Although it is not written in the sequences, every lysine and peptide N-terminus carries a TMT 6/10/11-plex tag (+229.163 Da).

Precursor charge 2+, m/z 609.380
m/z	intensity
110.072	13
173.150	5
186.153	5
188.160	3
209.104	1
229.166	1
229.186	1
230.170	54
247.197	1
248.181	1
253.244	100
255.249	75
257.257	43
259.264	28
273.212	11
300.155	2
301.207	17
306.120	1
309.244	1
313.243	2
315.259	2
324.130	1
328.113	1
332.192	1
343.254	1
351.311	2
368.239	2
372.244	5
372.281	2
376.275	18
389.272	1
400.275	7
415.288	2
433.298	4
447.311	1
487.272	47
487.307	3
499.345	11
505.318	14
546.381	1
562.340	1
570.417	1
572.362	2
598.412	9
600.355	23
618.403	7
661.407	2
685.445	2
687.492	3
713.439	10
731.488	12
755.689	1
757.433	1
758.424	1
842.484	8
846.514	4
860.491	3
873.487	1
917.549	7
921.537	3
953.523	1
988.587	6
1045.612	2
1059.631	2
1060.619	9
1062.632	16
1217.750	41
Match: AADLIEK (likely, 75%) / AADLLEK (unlikely, 25%)
Leucine and isoleucine cannot be told apart here.
Observed mass: 1216.745 Da
Matched peaks under the best match: cleaved tag = 230.17, a1 = 273.21, int. ADL = 300.16, b1 = 301.21, b2 = 372.24, y1 = 376.28, b3 = 487.27, y2-H2O = 487.31, y2 = 505.32, a4 = 572.36, b4 = 600.36, y3 = 618.40, a5 = 685.45, b5 = 713.44, y4 = 731.49, b6 = 842.48, y5 = 846.51, y6 = 917.55, parent = 1217.75

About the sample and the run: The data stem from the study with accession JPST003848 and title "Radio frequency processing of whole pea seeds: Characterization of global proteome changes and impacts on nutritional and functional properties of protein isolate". This one is from Lathyrus oleraceus subsp. oleraceus. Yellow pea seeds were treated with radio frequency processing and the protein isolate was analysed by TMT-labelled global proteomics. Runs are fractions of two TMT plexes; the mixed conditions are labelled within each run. Conditions of this sample: material: seed protein isolate. Protein digestion was performed with trypsin. Measurements were performed with Q Exactive as the instrument.